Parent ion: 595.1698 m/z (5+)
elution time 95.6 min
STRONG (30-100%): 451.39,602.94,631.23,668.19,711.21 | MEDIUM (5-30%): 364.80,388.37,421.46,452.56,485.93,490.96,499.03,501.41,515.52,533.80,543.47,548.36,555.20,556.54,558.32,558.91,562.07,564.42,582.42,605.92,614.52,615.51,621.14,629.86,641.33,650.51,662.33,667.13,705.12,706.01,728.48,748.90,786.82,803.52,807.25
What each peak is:
y1 +K[TMTpro]	451.39
y2 +L	564.42
y3^2 +K[TMTpro]	499.03
y4^2 +D	556.54
y9^3	668.19
y10^3 +E	711.21
b2 +[TMTpro]-PV	501.41
b3 +I	614.52
b4 +N	728.48
b4^2	364.80
b7^2 +IED	543.47
b9^2 +LT	650.51
b9-H2O^2	641.33
y1 iso1	452.56
b3 iso1	615.51
Candidate: [TMTpro]-PVINIEDLTEK[TMTpro]DK[TMTpro]LK[TMTpro] (0.99)
Chemical formula: C110[13C]28H235N23[15N]8O38
Theoretical neutral mass: 2970.8111 Da
Mass error: +0.5 ppm
Explained intensity: 47%
Bonds covered: 11 of 14
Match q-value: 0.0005
From protein: Guanine nucleotide-binding protein G(T) subunit gamma-T1 (Gngt1, Q61012)
Residues: 2-16
Organism: Mus musculus
Observed mass: 2970.813 Da
Order taken from the database: P1-V2, L8-T9, E10-K11

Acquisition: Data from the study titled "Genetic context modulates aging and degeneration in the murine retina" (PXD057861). Origin (species): Mus musculus. Proteomics part of a multi-omics study of retinal aging across nine genetically diverse mouse strains (C57BL/6J, 129S1/SvImJ, NZO/HlLtJ, WSB/EiJ, CAST/EiJ, PWK/PhJ, NOD/ShiLtJ, A/J, BALB/cJ) at 4, 12 and 18+ months in both sexes. Retinal samples were randomized into TMTpro 16-plex multiplexes with a pooled carrier channel, so each run mixes strains and ages. Recorded for this sample: material: retina; mixed conditions: nine mouse strains at 4, 12 and 18 months, both sexes, plus pooled carrier channel. Digest: trypsin. The measurements used Orbitrap Eclipse as the mass spectrometer and CID for fragmentation. Low-resolution MS/MS; allow 0.5 m/z on fragment masses.